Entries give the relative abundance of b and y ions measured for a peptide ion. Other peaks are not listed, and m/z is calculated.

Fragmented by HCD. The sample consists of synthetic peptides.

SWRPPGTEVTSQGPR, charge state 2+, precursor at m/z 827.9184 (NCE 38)
175.119	16	y(1)
272.172	8	y(2)
274.119	34	b(2)
430.220	84	b(3)
457.252	8	y(4)
564.786	11	y(11)²⁺
613.312	54	y(12)²⁺
645.331	10	y(6)
744.400	16	y(7)
911.437	21	b(8)
1010.505	9	b(9)
1031.512	14	y(10)
1128.564	34	y(11)
1225.617	100	y(12)
1326.644	6	b(12)
1383.665	8	b(13)

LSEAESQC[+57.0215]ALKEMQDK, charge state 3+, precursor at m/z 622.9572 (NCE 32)
147.113	18	y(1)
201.123	33	b(2)
262.140	25	y(2)
330.166	4	b(3)
389.692	1	y(6)²⁺
390.198	11	y(3)
401.203	4	b(4)
446.234	1	y(7)²⁺
481.752	2	y(8)²⁺
521.239	21	y(4)
561.768	19	y(9)²⁺
625.797	11	y(10)²⁺
650.281	23	y(5)
669.313	72	y(11)²⁺
733.834	56	y(12)²⁺
769.353	90	y(13)²⁺
778.376	30	y(6)
833.874	65	y(14)²⁺
877.390	100	y(15)²⁺
891.460	18	y(7)
962.498	21	y(8)
976.404	4	b(9)
1122.528	31	y(9)
1250.587	5	y(10)
1337.619	14	y(11)
1466.661	3	y(12)

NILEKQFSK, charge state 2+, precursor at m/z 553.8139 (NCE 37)
147.113	20	y(1)
228.134	65	b(2)
234.145	26	y(2)
319.187	2	y(5)²⁺
341.218	13	b(3)
381.213	37	y(3)
383.708	3	y(6)²⁺
440.250	23	y(7)²⁺
470.261	3	b(4)
496.792	7	y(8)²⁺
509.272	38	y(4)
598.356	1	b(5)
637.367	48	y(5)
726.414	4	b(6)
766.409	53	y(6)
873.483	2	b(7)
879.493	100	y(7)
992.578	3	y(8)

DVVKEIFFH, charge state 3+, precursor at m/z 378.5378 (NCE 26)
156.077	80	y(1)
215.103	30	b(2)
225.610	8	y(3)²⁺
303.145	36	y(2)
314.171	3	b(3)
410.721	72	y(6)²⁺
416.234	1	b(7)²⁺
450.214	54	y(3)
460.255	100	y(7)²⁺
509.790	5	y(8)²⁺
563.298	22	y(4)
571.309	22	b(5)
684.393	5	b(6)
692.340	81	y(5)
820.435	13	y(6)

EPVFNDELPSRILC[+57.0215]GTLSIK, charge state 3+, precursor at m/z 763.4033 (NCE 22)
147.113	5	y(1)
260.197	5	y(2)
326.171	3	b(3)
618.382	5	y(6)
624.361	2	y(11)²⁺
672.887	100	y(12)²⁺
729.429	30	y(13)²⁺
778.413	16	y(7)
793.950	16	y(14)²⁺
835.914	2	b(14)²⁺
851.464	46	y(15)²⁺
891.497	6	y(8)
908.485	65	y(16)²⁺
982.019	42	y(17)²⁺
1031.554	14	y(18)²⁺

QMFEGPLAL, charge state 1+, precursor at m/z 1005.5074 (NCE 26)
407.175	35	b(3)
413.276	63	y(4)
470.297	36	y(5)
536.217	31	b(4)
593.239	28	b(5)
599.340	27	y(6)
803.376	52	b(7)
874.413	100	b(8)

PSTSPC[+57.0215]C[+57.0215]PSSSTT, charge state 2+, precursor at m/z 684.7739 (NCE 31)
120.066	15	y(1)
185.092	28	b(2)
221.113	26	y(2)
286.140	7	b(3)
373.172	39	b(4)
579.262	100	y(6)
630.255	16	b(6)
739.293	13	y(7)
790.286	52	b(7)
974.371	11	b(9)
996.376	16	y(9)
1061.403	6	b(10)
1148.435	11	b(11)